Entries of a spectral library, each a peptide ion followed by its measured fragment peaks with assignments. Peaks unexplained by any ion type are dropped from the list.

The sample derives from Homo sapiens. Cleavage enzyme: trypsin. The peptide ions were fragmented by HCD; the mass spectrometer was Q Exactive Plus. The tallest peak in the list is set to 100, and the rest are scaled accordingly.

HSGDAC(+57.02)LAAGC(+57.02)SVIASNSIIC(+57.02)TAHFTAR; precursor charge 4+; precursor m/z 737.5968
<110.071, 41> "H immonium"
<120.081, 32> "F immonium"
<133.043, 32> "C(cam) immonium"
<175.119, 27> "y1"
<201.125, 27> "SI internal"
<314.612, 17> "b6++"
<371.154, 56> "b7++"
<406.671, 76> "b8++"
<442.193, 38> "b9++"
<470.699, 31> "b10++"
<494.277, 21> "y4"
<538.772, 15> "y9++"
<628.219, 58> "b6"
<631.335, 30> "y5"
<638.821, 22> "y11++"
<639.322, 25> "y11++ iso1"
<688.999, 16> "y19+++"
<695.856, 23> "y12++"
<741.303, 56> "b7"
<774.881, 91> "y14++"
<803.429, 36> "y7"
<812.342, 77> "b8"
<822.417, 25> "y15-H2O++"
<831.426, 100> "y15++"
<883.382, 37> "b9"
<924.475, 45> "y17++"
<940.411, 24> "b10"
<963.459, 68> "y8"
<1004.493, 29> "y18++"
<1076.527, 72> "y9"
<1169.445, 17> "b12-H2O"
<1276.649, 22> "y11"
<1390.686, 18> "y12"
<1477.736, 16> "y13"
How sure: 0.99

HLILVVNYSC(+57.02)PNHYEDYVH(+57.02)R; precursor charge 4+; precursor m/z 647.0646
<110.071, 22> "H immonium"
<133.043, 15> "C(cam) immonium"
<136.076, 100> "Y immonium"
<175.120, 26> "y1"
<223.154, 14> "a2"
<251.150, 27> "b2"
<346.223, 8> "b3-H2O"
<364.231, 21> "b3"
<369.197, 7> "y2"
<477.318, 52> "b4"
<548.386, 9> "a5"
<576.388, 67> "b5"
<588.260, 14> "y8++"
<631.324, 19> "y4"
<645.286, 6> "y9++"
<675.448, 18> "b6"
<685.299, 12> "y10-NH3++"
<693.809, 64> "y10++"
<746.355, 6> "y5"
<765.307, 10> "y11-NH3++"
<773.827, 27> "y11++"
<789.503, 25> "b7"
<817.341, 47> "y12++"
<875.390, 15> "y6"
<898.877, 41> "y13++"
<947.384, 19> "y14-NH3++"
<955.898, 28> "y14++"
<996.925, 10> "y15-NH3++"
<1038.452, 16> "y7"
<1386.603, 11> "y10"
How sure: 0.90

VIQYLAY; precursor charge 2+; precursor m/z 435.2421
<136.076, 69> "Y immonium"
<182.081, 100> "y1"
<185.165, 16> "a2"
<213.160, 9> "b2"
<235.109, 5> "y2-H2O"
<242.150, 12> "IQ internal"
<253.119, 16> "y2"
<264.136, 5> "QY-CO internal"
<277.155, 6> "YL internal"
<292.131, 10> "QY internal"
<341.218, 41> "b3"
<348.192, 9> "y3-H2O"
<405.214, 15> "IQY internal"
<504.284, 23> "b4"
How sure: 0.98

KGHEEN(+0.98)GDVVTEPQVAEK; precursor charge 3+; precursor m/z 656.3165
<129.103, 4> "y1-H2O"
<130.086, 3> "y1-NH3"
<147.113, 5> "y1"
<173.128, 3> "VT-CO internal"
<183.113, 4> "VT-H2O internal"
<201.125, 2> "VT internal"
<203.103, 7> "TE-CO internal"
<213.088, 4> "TE-H2O internal"
<226.119, 9> "PQ internal"
<231.098, 9> "TE internal"
<276.157, 3> "y2"
<288.082, 2> "N(+0.98)GD internal"
<323.182, 2> "b3"
<325.186, 11> "PQV internal"
<336.190, 23> "y6++"
<347.193, 11> "y3"
<348.652, 4> "b6++"
<396.226, 5> "PQVA internal"
<425.672, 3> "b8-H2O++"
<434.675, 46> "b8++"
<446.260, 9> "y4"
<451.238, 3> "y8++"
<475.206, 5> "b9-H2O++"
<484.210, 39> "b9++"
<524.739, 2> "b10-H2O++"
<525.266, 7> "PQVAE internal"
<533.743, 12> "b10++"
<557.296, 3> "y5-NH3"
<574.325, 4> "y5"
<575.258, 14> "b11-H2O++"
<581.265, 7> "b5"
<584.271, 10> "b11++"
<636.333, 2> "y12++"
<639.784, 4> "b12-H2O++"
<648.794, 2> "b12++"
<650.641, 3> "prec-NH3+++"
<653.357, 3> "y6-H2O"
<671.372, 100> "y6"
<696.299, 7> "b6"
<753.322, 3> "b7"
<782.417, 9> "y7-H2O"
<800.420, 16> "y7"
<850.333, 5> "b8-H2O"
<868.342, 48> "b8"
<883.459, 3> "y8-H2O"
<901.464, 71> "y8"
<939.422, 7> "a9"
<949.407, 5> "b9-H2O"
<967.412, 75> "b9"
<1000.524, 14> "y9"
<1038.480, 3> "a10"
<1066.477, 19> "b10"
<1296.586, 4> "b12"
How sure: 0.99